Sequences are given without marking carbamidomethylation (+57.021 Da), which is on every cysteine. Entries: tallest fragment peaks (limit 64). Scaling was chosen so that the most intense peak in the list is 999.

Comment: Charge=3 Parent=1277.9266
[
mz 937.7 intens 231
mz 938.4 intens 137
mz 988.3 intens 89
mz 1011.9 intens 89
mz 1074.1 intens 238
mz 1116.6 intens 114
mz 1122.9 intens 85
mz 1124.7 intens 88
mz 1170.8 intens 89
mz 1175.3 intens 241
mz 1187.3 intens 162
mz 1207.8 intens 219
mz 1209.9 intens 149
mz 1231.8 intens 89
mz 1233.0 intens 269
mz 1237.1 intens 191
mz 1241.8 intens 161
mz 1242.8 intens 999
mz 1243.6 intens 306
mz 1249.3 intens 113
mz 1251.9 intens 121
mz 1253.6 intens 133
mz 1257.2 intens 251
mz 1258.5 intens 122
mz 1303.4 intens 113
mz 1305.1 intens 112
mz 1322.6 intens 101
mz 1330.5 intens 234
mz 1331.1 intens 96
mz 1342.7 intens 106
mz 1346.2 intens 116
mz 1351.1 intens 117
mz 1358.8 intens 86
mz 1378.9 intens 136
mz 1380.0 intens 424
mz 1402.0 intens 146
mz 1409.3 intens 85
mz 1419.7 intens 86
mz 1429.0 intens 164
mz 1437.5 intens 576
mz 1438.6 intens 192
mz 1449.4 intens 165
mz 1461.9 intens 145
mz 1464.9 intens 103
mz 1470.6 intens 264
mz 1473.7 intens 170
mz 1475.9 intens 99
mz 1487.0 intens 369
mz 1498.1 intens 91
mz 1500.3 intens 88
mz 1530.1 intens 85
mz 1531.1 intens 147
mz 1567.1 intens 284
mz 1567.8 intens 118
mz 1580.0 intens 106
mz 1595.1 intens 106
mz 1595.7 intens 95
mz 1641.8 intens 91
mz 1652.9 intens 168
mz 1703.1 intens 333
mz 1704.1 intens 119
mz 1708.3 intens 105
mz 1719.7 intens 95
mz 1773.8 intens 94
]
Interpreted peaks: y16 2+ (937.7), y19 2+ +CTL (1124.7), y20 2+ +T (1175.3), y22 2+ +FY (1330.5), y23 2+ +V (1380.0), y26 2+ +SVD (1530.1), y27 2+ +E (1595.1), y29 2+ +TD (1703.1), y24 2+ or b25 2+ (1437.5), y25 2+ or b26 2+ (1487.0)
Top hit: LNSLTDESVDVFYTCTLCQSFAPSHVCVVTPER (0.90)
Formula: C165H255N43O56S3
Error: -0.3 ppm
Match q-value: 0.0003
Precursor neutral mass: 3830.758 Da
Order taken from the database: L1-L4, T5-D6, S8-D10, F12-Y13, C15-L17, C18-R33

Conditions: Material from Eubacterium limosum was analysed. The sample: strain: ATCC 8486; material: cells; medium: defined medium with 50 mM proline betaine; treatment: growth substrate proline betaine. Protease used: trypsin. The mass spectrometer used for acquisition was Orbitrap Fusion. Low-resolution MS/MS; allow 0.5 m/z on fragment masses.